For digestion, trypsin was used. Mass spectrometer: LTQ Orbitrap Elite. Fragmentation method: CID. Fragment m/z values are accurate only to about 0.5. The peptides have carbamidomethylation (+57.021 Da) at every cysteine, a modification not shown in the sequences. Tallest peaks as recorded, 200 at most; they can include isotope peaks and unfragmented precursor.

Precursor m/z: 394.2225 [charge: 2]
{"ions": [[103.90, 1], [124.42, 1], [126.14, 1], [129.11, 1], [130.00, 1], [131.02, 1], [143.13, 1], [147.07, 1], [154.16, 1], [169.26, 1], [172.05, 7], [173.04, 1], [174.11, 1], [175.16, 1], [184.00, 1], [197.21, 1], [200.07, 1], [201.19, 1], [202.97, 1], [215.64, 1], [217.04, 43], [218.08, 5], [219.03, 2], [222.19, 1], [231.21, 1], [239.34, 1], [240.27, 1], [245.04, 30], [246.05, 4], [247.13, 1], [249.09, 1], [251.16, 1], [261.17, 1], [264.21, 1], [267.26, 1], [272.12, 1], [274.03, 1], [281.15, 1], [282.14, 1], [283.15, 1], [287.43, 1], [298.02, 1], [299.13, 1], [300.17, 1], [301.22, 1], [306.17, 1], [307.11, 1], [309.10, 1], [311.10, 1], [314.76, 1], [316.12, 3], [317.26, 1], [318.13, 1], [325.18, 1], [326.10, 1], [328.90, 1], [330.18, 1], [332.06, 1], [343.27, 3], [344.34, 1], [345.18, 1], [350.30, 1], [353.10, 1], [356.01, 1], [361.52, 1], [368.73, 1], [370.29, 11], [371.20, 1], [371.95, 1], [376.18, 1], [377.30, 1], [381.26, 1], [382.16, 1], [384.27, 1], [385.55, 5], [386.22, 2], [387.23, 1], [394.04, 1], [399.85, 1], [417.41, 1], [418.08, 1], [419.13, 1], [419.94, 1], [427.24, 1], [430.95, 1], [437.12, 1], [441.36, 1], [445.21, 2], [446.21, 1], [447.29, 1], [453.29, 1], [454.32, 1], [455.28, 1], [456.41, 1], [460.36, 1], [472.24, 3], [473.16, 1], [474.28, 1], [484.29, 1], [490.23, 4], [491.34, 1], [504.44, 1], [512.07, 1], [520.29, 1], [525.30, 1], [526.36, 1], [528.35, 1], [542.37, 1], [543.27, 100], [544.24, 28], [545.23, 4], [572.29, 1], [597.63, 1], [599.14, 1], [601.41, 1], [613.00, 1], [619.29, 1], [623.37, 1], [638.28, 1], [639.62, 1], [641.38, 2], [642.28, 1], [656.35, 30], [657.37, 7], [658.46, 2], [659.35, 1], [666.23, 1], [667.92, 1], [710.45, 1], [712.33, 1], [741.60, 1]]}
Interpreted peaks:
y3 +PVK 343.27
y4 +E 472.24
y5 +A 543.27
y6 +L 656.35
b2 +ML 245.04
b3 +A 316.12
b6 +EPV 641.38
a2 217.04
y4+i 473.16
y5+i 544.24
b6+i 642.28
y6+i 657.37
Best match: MLAEPVK - 99%
Mods: none; Molecular formula: C35H62N8O10S; Calculated monoisotopic mass: 786.4310 Da; Precursor mass error: -0.7 ppm; Matched intensity: 77%; Cleavages seen: 5 of 6; Source protein: Methylcytosine dioxygenase TET2 (TET2, Q6N021); Protein's organism: Homo sapiens